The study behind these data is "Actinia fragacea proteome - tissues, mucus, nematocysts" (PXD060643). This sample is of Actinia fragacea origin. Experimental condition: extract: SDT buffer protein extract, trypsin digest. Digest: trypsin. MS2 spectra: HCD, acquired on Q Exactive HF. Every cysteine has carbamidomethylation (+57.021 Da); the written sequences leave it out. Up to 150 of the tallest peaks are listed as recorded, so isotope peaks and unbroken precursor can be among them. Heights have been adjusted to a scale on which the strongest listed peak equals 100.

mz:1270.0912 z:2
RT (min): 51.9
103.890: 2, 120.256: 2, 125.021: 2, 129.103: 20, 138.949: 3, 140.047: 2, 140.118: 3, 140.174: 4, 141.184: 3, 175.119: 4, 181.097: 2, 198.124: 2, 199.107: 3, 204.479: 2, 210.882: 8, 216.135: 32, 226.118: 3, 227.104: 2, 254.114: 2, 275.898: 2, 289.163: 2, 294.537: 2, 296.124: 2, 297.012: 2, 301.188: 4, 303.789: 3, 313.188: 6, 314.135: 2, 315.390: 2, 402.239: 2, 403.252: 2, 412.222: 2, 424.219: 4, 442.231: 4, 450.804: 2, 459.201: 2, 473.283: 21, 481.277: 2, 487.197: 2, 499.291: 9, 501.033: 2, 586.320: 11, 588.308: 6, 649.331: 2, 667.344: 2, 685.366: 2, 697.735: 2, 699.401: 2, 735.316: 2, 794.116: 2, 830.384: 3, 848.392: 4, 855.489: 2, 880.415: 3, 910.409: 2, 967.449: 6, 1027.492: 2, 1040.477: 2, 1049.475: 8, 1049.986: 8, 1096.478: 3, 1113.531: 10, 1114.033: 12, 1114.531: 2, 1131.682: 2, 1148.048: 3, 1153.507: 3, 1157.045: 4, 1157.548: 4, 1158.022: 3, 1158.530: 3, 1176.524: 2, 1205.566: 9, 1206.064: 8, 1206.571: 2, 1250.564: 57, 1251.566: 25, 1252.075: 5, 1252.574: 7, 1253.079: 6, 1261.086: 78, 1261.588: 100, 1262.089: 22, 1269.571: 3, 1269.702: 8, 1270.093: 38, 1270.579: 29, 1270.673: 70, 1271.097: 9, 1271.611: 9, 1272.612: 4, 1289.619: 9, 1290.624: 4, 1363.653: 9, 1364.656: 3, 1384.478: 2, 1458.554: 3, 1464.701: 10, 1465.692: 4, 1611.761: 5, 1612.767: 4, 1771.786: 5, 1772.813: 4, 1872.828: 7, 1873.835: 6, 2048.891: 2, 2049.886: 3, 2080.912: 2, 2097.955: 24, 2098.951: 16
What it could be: {"EPSKPQTCFTLPGESYEDALNR": 0.99}
Mods: only the fixed ones; Formula: C109H167N29O39S; Precursor mass error: -0.7 ppm; Protein match: Mucin-5AC-like (LOC116293413, A0A6P8HLS4); Residues: 727-748; Order not shown by the fragments: P5-Q6, Y16-E17
Assignments: y1 (175.119); int. PQ-CO (198.124); a2 (199.107); int. SK (216.135); int. PQ (226.118); b2 (227.104); y2 (289.163); b3-H2O (296.124); int. PSK (313.188); b3 (314.135); y3 (402.239); b4-H2O (424.219); b4 (442.231); y4 (473.283); int. PQTC (487.197); y5 (588.308); b6-H2O (649.331); b6 (667.344); int. PQTCFT (735.316); b15(2+) (830.384); y7 (880.415); b8-H2O (910.409); y8 (967.449); y18-H2O(2+) (1040.477); y18(2+) (1049.475); y18(2+) iso1 (1049.986); y9 (1096.478); y19(2+) (1113.531); y19(2+) iso1 (1114.033); y19(2+) iso2 (1114.531); y20-H2O(2+) (1148.048); y10 (1153.507); y20(2+) (1157.045); y20(2+) iso1 (1157.548); b10 (1176.524); y21(2+) (1205.566); y21(2+) iso1 (1206.064); y21(2+) iso2 (1206.571); y11 (1250.564); y11 iso1 (1251.566); y11 iso2 (1252.574); precursor-H2O(2+) (1261.086); precursor-H2O(2+) iso1 (1261.588); precursor-H2O(2+) iso2 (1262.089); precursor(2+) (1270.093); b11 (1289.619); b11 iso1 (1290.624); y12 (1363.653); y12 iso1 (1364.656); y13 (1464.701); y13 iso1 (1465.692); y14 (1611.761); y14 iso1 (1612.767); y15 (1771.786); y16 (1872.828); y16 iso1 (1873.835); b18-H2O (2048.891); b18-H2O iso1 (2049.886); y18-NH3 (2080.912); y18 (2097.955); y18 iso1 (2098.951)